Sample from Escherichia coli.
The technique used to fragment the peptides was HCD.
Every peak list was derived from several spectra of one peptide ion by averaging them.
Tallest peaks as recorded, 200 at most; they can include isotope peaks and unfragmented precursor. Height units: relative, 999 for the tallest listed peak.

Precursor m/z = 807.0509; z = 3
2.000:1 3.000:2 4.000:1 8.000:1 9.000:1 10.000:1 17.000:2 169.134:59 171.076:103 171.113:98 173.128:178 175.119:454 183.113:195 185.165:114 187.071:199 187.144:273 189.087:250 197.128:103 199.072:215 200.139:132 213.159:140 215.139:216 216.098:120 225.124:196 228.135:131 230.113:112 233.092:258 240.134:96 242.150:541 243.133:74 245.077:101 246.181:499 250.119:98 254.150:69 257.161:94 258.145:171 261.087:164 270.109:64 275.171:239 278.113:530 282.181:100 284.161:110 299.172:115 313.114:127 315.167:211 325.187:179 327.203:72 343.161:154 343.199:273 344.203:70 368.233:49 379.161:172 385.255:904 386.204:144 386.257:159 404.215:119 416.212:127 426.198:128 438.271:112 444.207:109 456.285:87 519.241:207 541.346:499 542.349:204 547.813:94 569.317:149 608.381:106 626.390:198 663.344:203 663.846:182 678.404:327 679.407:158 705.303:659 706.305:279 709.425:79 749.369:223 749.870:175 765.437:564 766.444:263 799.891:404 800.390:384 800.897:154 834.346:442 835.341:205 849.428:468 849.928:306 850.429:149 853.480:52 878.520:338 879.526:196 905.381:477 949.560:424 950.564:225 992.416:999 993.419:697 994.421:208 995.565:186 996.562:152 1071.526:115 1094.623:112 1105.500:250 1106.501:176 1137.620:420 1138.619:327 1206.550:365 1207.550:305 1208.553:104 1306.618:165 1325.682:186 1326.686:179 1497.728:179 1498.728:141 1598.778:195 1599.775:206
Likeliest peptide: YN(deam)TN(deam)GGIVTGDGMGMALSHGVPLR
Match probability: 0.99
Modifications: deamidation on N2 and deamidation on N4 | Molecular formula: C102H163N29O35S2 | Backbone bonds with an ion: 12 of 23 | Protein match: Fumarate reductase flavoprotein subunit (frdA, P00363) | Residues: 202-225 | Organism: Escherichia coli
Peak annotations: y3+ at 385.255; y7+ at 765.437; y5+ at 541.346; b9-NH3+ at 905.381; y17++ at 849.428; y1+ at 175.119; y9+ at 949.560; y11+ at 1137.620; y16++ at 799.891; y16++ isotope at 800.390; y8+ at 878.520; y6+ at 678.404; y11+ isotope at 1138.619; y17++ isotope at 849.928; y7+ isotope at 766.444; y9+ isotope at 950.564; y15++ at 749.369; y16+ isotope at 1599.775; y5+ isotope at 542.349; y13++ at 663.344; y8+ isotope at 879.526; y16+ at 1598.778; y13+ at 1325.682; y13++ isotope at 663.846; y13+ isotope at 1326.686; y15+ at 1497.728; y15++ isotope at 749.870; int(VTG) at 258.145; b2-H2O+ at 261.087; y3+ isotope at 386.257; y6+ isotope at 679.407; int(N(deam)GGI) at 343.161; y16++ 2nd isotope at 800.897; y17++ 2nd isotope at 850.429; y11++ at 569.317; y15+ isotope at 1498.728; int(GGI) at 228.135; int(VTG-H2O) at 240.134; int(GGIV) at 327.203; int(GVP) at 254.150; y3-NH3+ at 368.233